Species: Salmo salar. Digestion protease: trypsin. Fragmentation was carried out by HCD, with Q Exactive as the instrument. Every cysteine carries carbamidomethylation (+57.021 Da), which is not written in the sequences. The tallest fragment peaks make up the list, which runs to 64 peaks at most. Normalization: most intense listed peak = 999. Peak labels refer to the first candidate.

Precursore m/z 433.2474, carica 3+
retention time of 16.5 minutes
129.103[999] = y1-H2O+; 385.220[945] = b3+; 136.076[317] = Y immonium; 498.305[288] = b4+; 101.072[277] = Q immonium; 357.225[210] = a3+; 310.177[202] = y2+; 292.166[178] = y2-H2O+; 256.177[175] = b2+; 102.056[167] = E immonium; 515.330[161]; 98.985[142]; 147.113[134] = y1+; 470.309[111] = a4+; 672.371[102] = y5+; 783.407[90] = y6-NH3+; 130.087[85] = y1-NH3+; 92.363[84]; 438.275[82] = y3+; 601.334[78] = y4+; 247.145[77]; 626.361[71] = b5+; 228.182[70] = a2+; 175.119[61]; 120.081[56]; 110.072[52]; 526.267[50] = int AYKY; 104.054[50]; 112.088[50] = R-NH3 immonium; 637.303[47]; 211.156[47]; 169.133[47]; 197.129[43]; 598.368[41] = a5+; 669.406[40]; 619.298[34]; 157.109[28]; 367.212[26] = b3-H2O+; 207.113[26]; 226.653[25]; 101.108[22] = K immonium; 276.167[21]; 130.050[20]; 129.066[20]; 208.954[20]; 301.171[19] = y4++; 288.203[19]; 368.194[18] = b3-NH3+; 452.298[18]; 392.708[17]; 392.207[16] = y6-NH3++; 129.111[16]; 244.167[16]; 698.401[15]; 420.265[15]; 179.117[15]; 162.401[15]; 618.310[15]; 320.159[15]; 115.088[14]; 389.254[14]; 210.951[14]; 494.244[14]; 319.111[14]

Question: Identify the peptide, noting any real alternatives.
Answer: RVEIQAYKYK 99%

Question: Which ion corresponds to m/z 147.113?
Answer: For m/z 147.113, the assignment is y1+: the last residue (K), charge 1+.

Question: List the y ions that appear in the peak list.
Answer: y1, y2, y3, y4 and y5.

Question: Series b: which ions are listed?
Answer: b2, b3, b4 and b5.